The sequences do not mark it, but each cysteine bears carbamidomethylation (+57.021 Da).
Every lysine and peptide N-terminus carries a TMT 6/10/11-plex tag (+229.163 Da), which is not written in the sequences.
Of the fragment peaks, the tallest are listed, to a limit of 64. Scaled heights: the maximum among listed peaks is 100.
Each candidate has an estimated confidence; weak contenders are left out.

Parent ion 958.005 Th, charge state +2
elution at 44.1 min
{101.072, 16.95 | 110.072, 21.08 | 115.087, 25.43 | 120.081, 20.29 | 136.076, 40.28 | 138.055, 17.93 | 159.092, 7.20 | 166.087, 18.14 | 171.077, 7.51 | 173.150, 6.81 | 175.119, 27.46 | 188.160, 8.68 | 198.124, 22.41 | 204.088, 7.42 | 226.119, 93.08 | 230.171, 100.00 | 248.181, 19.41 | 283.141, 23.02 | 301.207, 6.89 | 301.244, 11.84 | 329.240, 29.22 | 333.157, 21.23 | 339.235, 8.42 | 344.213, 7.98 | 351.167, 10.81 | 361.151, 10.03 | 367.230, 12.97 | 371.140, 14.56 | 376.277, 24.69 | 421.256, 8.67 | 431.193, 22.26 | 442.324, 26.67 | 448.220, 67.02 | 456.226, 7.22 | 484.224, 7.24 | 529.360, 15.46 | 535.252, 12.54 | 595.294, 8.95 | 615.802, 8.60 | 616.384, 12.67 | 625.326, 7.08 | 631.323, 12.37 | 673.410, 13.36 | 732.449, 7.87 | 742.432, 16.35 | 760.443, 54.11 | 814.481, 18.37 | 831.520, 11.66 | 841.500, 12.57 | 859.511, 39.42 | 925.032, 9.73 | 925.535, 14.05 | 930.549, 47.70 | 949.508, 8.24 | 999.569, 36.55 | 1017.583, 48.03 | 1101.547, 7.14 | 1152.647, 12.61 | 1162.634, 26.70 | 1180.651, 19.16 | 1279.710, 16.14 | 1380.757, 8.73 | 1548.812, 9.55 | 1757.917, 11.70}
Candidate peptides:
1) VISSGSVASYVTSPQGF	99%
Molecular formula: C83[13C]4H136N19[15N]O28
Matched intensity: 71%
Precursor neutral mass: 1913.995 Da
Termini: one end was not made by the enzyme
Residues the ladder does not order: Q15-G16
Peaks accounted for: 101.07 imm Q; 120.08 imm F; 136.08 imm Y; 166.09 y_1; 198.12 int PQ-CO; 226.12 int PQ; 230.17 tag ion; 283.14 int PQG; 301.24 a_1; 329.24 b_1; 333.16 y_3-H2O; 351.17 y_3; 431.19 y_4-NH3; 442.32 b_2; 448.22 y_4; 529.36 b_3; 535.25 y_5; 616.38 b_4; 673.41 b_5; 732.45 a_6; 742.43 b_6-H2O; 760.44 b_6; 831.52 a_7; 841.50 b_7-H2O; 859.51 b_7; 930.55 b_8; 999.57 b_9-H2O; 1017.58 b_9; 1152.65 a_10; 1162.63 b_10-H2O; 1180.65 b_10; 1279.71 b_11; 1380.76 b_12

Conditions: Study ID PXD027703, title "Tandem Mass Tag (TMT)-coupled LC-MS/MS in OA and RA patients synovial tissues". The sample was taken from Homo sapiens. The sample: run type: fraction series; material: synovial tissue; mixed groups: rheumatoid arthritis pools and osteoarthritis pools; extract: high pH reversed-phase peptide fraction. Protein digestion was performed with trypsin. Mass spectrometer: Q Exactive. Fragmentation method: HCD.